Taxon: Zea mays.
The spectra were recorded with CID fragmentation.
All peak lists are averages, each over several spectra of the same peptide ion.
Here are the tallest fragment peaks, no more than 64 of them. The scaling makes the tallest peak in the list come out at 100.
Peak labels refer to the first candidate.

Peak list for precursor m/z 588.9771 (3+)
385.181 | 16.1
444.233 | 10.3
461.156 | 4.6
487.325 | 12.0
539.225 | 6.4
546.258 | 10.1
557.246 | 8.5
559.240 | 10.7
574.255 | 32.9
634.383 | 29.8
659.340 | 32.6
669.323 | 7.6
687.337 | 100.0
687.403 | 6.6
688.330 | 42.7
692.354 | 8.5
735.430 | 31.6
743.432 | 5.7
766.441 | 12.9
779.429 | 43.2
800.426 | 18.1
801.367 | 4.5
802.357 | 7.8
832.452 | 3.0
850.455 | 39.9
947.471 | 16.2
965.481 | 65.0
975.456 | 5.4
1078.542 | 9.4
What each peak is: 546.258 -> a5, 574.255 -> b5, 634.383 -> y5, 659.340 -> a6, 669.323 -> b6-H2O, 687.337 -> b6, 688.330 -> b6 13C, 735.430 -> y6, 800.426 -> b7, 832.452 -> y7-H2O, 850.455 -> y7, 947.471 -> y8-H2O, 965.481 -> y8
Possible peptides: {"KWDSGLLDDTFNLLK": 0.99}
Molecular formula: C81H125N19O25
Intensity explained: 71%
Order not shown by the fragments: K1-G5, F11-K15